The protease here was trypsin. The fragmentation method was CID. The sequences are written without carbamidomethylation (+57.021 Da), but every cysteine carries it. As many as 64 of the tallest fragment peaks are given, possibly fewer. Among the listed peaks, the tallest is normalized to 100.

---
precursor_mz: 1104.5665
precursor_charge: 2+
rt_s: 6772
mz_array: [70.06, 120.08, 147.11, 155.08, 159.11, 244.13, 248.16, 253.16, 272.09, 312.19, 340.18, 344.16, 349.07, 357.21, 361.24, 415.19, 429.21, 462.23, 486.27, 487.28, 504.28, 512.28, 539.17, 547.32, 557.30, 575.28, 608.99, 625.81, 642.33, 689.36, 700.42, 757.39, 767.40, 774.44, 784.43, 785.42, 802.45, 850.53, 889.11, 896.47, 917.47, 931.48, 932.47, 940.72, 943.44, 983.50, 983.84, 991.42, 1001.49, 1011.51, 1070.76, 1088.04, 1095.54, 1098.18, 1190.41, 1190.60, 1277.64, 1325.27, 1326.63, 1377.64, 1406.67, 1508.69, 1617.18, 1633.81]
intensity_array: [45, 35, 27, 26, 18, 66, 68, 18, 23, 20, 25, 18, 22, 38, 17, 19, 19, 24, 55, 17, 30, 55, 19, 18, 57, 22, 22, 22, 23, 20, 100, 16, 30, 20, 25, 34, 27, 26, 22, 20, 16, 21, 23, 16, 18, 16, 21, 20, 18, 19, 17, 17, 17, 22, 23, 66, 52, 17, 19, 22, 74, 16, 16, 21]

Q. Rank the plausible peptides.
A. SVGLFANIESPDFMPELITK, probability 99%

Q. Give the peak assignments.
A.
70.06 immonium P
120.08 immonium F
147.11 y1
159.11 a2
244.13 b3
248.16 y2
357.21 b4
361.24 y3
486.27 b5-H2O
504.28 b5
557.30 b6-H2O
689.36 b7
700.42 y6
774.44 a8
784.43 b8-H2O
785.42 b8-NH3
802.45 b8
917.47 y16-H2O++
931.48 b9
1001.49 b10-NH3
1011.51 y18++
1095.54 precursor-H2O++
1190.60 y10
1277.64 y11
1377.64 b13
1406.67 y12
1508.69 b14
1633.81 y14